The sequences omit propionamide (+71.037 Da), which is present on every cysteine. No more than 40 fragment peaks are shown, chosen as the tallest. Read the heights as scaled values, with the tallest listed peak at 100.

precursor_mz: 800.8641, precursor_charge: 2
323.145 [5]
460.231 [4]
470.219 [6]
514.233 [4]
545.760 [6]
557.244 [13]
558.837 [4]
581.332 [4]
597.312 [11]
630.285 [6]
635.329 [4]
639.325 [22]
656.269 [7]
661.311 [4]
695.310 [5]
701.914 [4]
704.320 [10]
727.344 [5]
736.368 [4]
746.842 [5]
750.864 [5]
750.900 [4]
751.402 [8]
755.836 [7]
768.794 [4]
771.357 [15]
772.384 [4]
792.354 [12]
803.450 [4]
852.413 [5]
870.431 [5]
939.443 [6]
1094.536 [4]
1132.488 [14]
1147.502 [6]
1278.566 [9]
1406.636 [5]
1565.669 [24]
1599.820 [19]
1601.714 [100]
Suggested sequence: GHQFSCVCLHGDR, 99%
Modified residues: only the fixed ones
Formula: C66H101N23O20S2
Theoretical neutral mass: 1599.7035 Da
Matched intensity: 24%
Bond coverage: 7 of 12
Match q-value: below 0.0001
Protein's organism: Homo sapiens
Measured neutral mass: 1599.714 Da
Labelled peaks:
m/z 323.145: b3
m/z 470.219: b4
m/z 514.233: y8-NH3++
m/z 557.244: b5
m/z 597.312: y5
m/z 695.310: y11-NH3++
m/z 771.357: y6
m/z 792.354: prec-NH3++
m/z 852.413: y7-H2O
m/z 870.431: y7
m/z 1278.566: y10
m/z 1406.636: y11

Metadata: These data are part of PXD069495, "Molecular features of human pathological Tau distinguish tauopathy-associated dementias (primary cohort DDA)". The biological source of the sample is Homo sapiens. Cleaved with trypsin. Measured on timsTOF Pro.